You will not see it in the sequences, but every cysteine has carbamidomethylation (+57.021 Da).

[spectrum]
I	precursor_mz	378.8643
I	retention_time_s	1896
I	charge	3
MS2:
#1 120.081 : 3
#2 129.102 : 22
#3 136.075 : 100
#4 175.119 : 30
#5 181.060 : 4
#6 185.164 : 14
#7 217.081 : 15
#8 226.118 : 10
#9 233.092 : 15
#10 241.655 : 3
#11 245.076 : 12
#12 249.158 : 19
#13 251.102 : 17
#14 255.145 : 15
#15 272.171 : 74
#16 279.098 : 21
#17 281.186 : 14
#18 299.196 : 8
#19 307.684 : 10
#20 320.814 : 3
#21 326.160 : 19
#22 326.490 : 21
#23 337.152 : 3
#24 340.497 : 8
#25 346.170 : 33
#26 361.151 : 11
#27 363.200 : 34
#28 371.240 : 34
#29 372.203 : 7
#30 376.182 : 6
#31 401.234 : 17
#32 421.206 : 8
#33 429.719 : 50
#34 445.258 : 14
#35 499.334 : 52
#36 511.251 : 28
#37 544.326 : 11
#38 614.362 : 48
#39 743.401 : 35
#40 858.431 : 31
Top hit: LYDEDKVPR, probability 99%
Modified residues: none; Precursor mass error: -0.5 ppm; Backbone bonds with an ion: 8 of 8; Protein's organism: Homo sapiens; Neutral mass: 1133.571 Da; Termini: one end was not made by the enzyme; Residues the ladder does not order: none
Identified fragments: immonium Y = 136.075, y2 = 272.171, y4 = 499.334, y7(2+) = 429.719, y5 = 614.362, y6 = 743.401, y3 = 371.240, y6-H2O(2+) = 363.200, y7 = 858.431, y1 = 175.119, y8(2+) = 511.251, YD internal = 279.098, a2 = 249.158, YD-CO internal = 251.102, DE-CO internal = 217.081, y2-NH3 = 255.145, DE internal = 245.076, y5(2+) = 307.684, y7-NH3(2+) = 421.206, y6(2+) = 372.203, y4-NH3(2+) = 241.655

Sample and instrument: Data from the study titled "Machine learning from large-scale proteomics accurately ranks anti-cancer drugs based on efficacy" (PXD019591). Sample origin: Homo sapiens. Recorded for this sample: material: cancer cell line. The enzyme used for digestion was trypsin. Note that the instrument was Q Exactive Plus.